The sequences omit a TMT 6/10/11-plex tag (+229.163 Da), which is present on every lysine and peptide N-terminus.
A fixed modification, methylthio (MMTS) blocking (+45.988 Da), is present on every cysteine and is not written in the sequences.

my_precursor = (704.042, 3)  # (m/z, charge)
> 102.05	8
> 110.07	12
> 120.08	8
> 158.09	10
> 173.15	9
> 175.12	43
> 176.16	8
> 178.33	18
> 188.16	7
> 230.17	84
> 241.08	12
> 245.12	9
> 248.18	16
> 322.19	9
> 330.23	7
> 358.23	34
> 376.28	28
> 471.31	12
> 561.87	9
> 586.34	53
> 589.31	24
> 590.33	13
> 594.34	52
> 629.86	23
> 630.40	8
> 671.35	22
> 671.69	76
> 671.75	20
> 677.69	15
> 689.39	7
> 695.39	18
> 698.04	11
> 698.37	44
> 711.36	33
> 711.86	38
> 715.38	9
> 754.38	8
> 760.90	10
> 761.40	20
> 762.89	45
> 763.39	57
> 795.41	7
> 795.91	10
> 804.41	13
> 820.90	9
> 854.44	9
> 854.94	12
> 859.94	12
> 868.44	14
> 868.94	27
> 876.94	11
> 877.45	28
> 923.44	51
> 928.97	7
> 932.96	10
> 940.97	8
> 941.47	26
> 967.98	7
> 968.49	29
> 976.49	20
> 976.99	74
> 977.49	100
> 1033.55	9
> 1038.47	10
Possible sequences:
  QLDEKDAM[+31.9898]VSQLSR (fairly confident, 90%)
PTMs: dioxidation on M8
Formula: C82[13C]8H154N22[15N]2O31S
Explained intensity: 53%
Cleavages seen: 12 of 13
Protein's organism: Mus musculus
Measured neutral mass: 2109.104 Da
Stretches of unproven order: L12-S13
Annotated peaks:
| m/z | ion |
|---|---|
| 230.17 | tag ion |
| 763.39 | y11^2 iso1 |
| 586.34 | b3 |
| 594.34 | b6^2 |
| 923.44 | y8 |
| 762.89 | y11^2 |
| 698.37 | y10^2 |
| 175.12 | y1 |
| 711.86 | b8^2 iso1 |
| 358.23 | b1 |
| 711.36 | b8^2 |
| 868.94 | b11^2 iso1 |
| 629.86 | b7^2 |
| 868.44 | b11^2 |
| 590.33 | y5 |
| 804.41 | b10^2 |
| 859.94 | b11-NH3^2 |
| 471.31 | b2 |
| 698.04 | p-H2O^3 |
| 876.94 | y13^2 |
| 158.09 | y1-NH3 |
| 1038.47 | y9 |
| 795.91 | b10-NH3^2 |
| 760.90 | b9^2 |
| 245.12 | y2-NH3 |
| 715.38 | b4 |
| 102.05 | E immonium |
| 754.38 | y11-NH3^2 |
| 330.23 | a1 |
| 689.39 | y6 |
| 795.41 | b10-H2O^2 |

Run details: Sample species: Mus musculus. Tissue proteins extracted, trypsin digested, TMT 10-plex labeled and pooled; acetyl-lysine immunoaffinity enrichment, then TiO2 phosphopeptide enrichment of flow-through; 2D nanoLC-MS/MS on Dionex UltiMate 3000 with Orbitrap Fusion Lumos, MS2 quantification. Sample details: strain: C57BL/6J; material: quadriceps muscle; extract: TiO2 phosphopeptide enrichment (acetyl-lysine flow-through); sex: male; mixed groups: young, aged, aged + Corylin, pooled reference. The peptides result from digestion with trypsin. MS used: Orbitrap Fusion Lumos.